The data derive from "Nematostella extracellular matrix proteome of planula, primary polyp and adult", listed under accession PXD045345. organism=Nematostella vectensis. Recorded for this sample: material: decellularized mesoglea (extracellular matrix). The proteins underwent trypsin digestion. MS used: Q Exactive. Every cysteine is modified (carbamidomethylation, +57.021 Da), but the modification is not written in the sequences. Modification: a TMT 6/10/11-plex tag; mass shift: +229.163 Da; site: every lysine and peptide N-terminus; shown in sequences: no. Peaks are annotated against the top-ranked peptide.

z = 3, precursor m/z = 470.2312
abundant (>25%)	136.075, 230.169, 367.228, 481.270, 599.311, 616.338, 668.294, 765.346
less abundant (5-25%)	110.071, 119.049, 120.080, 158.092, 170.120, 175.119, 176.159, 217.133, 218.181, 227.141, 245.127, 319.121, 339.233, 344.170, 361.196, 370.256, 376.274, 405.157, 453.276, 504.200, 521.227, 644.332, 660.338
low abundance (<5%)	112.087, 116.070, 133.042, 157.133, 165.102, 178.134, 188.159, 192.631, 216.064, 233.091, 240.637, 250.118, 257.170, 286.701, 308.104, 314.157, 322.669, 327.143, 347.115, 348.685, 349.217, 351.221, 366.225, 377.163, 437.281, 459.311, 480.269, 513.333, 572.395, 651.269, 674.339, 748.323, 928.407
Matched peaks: 175.119 y1, 361.196 y2, 521.227 y3, 668.294 y4, 765.346 y5, 928.407 y6, 367.228 b1, 481.270 b2, 644.332 b3, 322.669 b3^2, 158.092 y1-17, 344.170 y2-17, 504.200 y3-17, 651.269 y4-17, 748.323 y5-17, 314.157 b3-17^2, 339.233 a1, 453.276 a2, 616.338 a3, 217.133 internal PF-28, 245.127 internal PF, 308.104 internal FC, 319.121 internal CW-28, 347.115 internal CW, 405.157 internal PFC, 110.071 imm(H), 112.087 imm(R-17), 120.080 imm(F), 133.042 imm(C(cam)), 136.075 imm(Y), 230.169 intact tag
Interpretation: HNYPFCWR
Chance of being right: 0.99
Molecular formula: C63[13C]4H90N17[15N]O14S | Theoretical neutral mass: 1407.6709 Da | Explained intensity: 79% | Backbone bonds with an ion: 7 of 7 | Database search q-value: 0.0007 | Protein match: Isoleucine--tRNA ligase, cytoplasmic (NEMVEDRAFT_v1g168885, A7SCA3) | Residues: 383-390 | Precursor neutral mass: 1407.672 Da | Stretches of unproven order: none